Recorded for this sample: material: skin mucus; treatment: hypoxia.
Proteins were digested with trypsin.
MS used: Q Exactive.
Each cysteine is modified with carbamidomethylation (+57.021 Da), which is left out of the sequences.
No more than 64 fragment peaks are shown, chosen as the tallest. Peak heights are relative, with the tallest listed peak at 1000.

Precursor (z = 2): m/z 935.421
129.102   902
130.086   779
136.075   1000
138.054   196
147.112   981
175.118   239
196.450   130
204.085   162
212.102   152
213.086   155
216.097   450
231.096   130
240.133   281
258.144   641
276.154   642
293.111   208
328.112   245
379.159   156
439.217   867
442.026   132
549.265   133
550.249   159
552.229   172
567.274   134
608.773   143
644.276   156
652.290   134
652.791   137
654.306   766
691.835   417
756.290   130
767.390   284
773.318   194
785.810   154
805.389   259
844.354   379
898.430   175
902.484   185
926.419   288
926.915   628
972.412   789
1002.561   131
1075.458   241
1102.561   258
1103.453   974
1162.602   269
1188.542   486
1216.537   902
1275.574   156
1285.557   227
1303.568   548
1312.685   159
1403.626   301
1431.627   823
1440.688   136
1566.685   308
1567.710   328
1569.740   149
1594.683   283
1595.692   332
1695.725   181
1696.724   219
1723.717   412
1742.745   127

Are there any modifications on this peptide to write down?
Affirmative: cyclisation to pyroglutamate on the N-terminus.

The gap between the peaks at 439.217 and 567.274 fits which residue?
A residue mass of 128.059, that of glutamine (Q), matches the observed gap of 128.057.

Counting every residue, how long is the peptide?
It has 15 residues.

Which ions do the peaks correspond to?
136.075 [immonium Y] | 147.112 [y1+] | 1103.453 [b9+] | 129.102 [y1-H2O+] | 1216.537 [b10+] | 439.217 [y3+] | 1431.627 [b12+] | 972.412 [b8+] | 130.086 [y1-NH3+] | 654.306 [y5+] | 276.154 [y2+] | 258.144 [y2-H2O+] | 926.915 [prec-NH3++] | 1303.568 [b11+] | 1188.542 [a10+] | 216.097 [internal SQ] | 691.835 [y11++] | 1723.717 [b14+] | 844.354 [b7+] | 1595.692 [b13+ isotope] | 1566.685 [a13+] | 1403.626 [a12+] | 926.419 [prec-H2O++] | 767.390 [y6+] | 1594.683 [b13+] | 1075.458 [a9+] | 1285.557 [b11-H2O+] | 1696.724 [a14+ isotope] | 293.111 [internal YE] | 773.318 [b6+] | 1695.725 [a14+] | 898.430 [y7+] | 552.229 [b9++] | 550.249 [y4-NH3+] | 1275.574 [a11+] | 379.159 [internal SQY] | 644.276 [b5+] | 608.773 [b10++] | 652.791 [b11++ isotope] | 652.290 [b11++] | 567.274 [y4+] | 549.265 [y9++] | 756.290 [b6-NH3+]

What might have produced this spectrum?
(-17.03)-QNFDREAQMLSQYEK
Estimated probability: 99%
Competing matches: n/a